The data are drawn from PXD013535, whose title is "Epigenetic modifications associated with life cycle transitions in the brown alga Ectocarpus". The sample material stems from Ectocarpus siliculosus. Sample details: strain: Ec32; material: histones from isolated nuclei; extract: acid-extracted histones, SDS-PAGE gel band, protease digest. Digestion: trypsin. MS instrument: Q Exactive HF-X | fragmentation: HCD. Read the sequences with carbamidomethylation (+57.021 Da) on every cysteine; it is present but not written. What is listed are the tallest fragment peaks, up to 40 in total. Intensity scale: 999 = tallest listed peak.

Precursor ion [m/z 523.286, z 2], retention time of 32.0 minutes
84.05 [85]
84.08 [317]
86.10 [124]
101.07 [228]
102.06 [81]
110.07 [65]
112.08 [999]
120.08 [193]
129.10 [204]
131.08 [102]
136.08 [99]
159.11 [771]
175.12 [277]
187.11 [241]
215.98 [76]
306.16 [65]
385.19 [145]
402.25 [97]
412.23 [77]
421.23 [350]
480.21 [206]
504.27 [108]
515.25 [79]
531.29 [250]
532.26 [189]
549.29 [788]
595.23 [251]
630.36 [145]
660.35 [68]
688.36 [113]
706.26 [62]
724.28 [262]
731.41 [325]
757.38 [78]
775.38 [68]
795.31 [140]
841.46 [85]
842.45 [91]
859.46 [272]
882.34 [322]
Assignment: SVQTVENIR
Conf.: 99%
Next best: none
PTMs: none
Elemental formula: C43H76N14O16
Monoisotopic mass: 1044.5564 Da
Share of listed intensity explained: 39%
Precursor neutral mass: 1044.557 Da
Residues whose order the peaks leave open: S1-V2, N7-I8
Peak annotations: y1 (175.12), y3 (402.25), y4 (531.29), y5 (630.36), y6 (731.41), y7 (859.46), b2 (187.11), y7-H2O (841.46), y7-H2O(2+) (421.23), a2 (159.11), E-H2O immonium (84.05), L/I immonium (86.10), Q immonium (101.07), E immonium (102.06)